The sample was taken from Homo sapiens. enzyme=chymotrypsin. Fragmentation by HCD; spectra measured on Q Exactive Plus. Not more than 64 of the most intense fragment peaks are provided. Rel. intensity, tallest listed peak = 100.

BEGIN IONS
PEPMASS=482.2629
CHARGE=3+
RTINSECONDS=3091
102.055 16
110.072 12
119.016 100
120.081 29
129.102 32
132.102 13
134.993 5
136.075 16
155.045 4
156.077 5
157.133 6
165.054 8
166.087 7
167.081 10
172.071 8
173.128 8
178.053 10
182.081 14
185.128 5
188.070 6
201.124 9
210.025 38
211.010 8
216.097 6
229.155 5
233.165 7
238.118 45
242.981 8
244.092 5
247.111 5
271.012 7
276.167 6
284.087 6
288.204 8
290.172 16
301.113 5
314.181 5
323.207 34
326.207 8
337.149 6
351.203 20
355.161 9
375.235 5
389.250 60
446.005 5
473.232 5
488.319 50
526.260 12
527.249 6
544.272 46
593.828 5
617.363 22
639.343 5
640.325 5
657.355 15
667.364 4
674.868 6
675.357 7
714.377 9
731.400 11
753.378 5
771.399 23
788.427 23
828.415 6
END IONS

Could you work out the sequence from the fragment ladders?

From precursor m/z 482.2629 and charge 3+, the neutral mass comes to 1443.767 Da.

y series read C-terminus first; origin at water plus a proton (19.018):
y1 132.102: +113.084 = L/I
y2 288.204: +156.102 = R
y3 389.250: +101.046 = T
y4 488.319: +99.069 = V
y5 617.363: +129.044 = E
y6 731.400: +114.037 = N
y7 788.427: +57.027 = G
Step from the last y ion to MH+: 656.35 = residues not identified by this step

Start at 1.007 (a proton) and follow the b series from the N-terminus:
b 473.232: +472.225 = residues not identified by this step
b 544.272: +71.040 = A
b 657.355: +113.083 = L/I
b 714.377: +57.022 = G
b 828.415: +114.038 = N

Combined: <472.225>ALGNEVTRL. These steps give only the mass of each gap. L stands for leucine or isoleucine, which have the same mass.

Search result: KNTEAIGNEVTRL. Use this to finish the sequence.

472.225: KNTE, 472.228 by calculation
Total: 1443.768 Da calculated, 1443.767 Da from the precursor.

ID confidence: almost certain, 99%
Peak annotations: 132.102 -> y1, 288.204 -> y2, 389.250 -> y3, 488.319 -> y4, 617.363 -> y5, 731.400 -> y6, 788.427 -> y7, 473.232 -> b4, 544.272 -> b5, 657.355 -> b6, 714.377 -> b7, 828.415 -> b8, 771.399 -> y7-NH3, 526.260 -> b5-H2O, 527.249 -> b5-NH3, 639.343 -> b6-H2O, 640.325 -> b6-NH3, 301.113 -> internal GNE, 102.055 -> imm. E